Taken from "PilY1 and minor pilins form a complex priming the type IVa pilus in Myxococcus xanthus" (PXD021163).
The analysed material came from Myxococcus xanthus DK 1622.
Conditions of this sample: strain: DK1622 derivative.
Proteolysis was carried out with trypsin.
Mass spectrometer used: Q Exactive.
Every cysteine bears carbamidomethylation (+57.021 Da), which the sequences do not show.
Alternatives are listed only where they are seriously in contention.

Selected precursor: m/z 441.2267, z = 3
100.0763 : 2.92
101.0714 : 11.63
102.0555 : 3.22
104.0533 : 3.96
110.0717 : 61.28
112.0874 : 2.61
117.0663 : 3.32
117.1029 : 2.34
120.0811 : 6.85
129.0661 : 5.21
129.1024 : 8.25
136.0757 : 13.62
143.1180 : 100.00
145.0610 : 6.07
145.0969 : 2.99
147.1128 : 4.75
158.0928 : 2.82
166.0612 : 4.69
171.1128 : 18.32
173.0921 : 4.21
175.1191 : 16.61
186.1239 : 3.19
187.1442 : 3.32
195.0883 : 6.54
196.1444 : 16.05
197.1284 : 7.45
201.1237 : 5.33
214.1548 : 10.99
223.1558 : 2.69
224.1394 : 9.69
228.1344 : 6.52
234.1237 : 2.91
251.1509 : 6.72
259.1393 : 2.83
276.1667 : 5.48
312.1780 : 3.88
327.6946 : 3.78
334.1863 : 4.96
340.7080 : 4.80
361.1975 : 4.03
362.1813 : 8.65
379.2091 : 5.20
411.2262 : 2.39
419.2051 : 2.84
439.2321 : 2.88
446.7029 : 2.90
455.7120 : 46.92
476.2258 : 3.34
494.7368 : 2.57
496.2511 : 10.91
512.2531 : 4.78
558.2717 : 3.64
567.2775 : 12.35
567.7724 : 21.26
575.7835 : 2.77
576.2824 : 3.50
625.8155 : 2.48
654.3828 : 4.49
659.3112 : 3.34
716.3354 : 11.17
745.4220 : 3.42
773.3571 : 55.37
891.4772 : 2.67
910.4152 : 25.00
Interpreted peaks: {"y1": 175.1191, "y2": 276.1667, "y3": 439.2321, "y4": 496.2511, "y5": 659.3112, "y6": 716.3354, "y7": 773.3571, "y8": 910.4152, "y8^2": 455.7120, "y9^2": 512.2531, "y10^2": 576.2824, "y11^2": 625.8155, "b2": 171.1128, "y1-NH3": 158.0928, "y2-NH3": 259.1393, "y8-H2O^2": 446.7029, "y10-H2O^2": 567.2775, "y10-NH3^2": 567.7724, "a2": 143.1180, "int(HG)": 195.0883, "int(IH-CO)": 223.1558, "int(VQ)": 228.1344, "int(IH)": 251.1509, "int(QIH)": 379.2091, "immonium Q": 101.0714, "immonium H": 110.0717, "immonium R-NH3": 112.0874, "immonium Y": 136.0757}
Putative peptide: AVQIHGGYGYTR
Probability: 0.99
Modifications: none
Elemental formula: C59H88N18O17
Calculated mass: 1320.6575 Da
Precursor mass error: +0.6 ppm
Order not shown by the fragments: none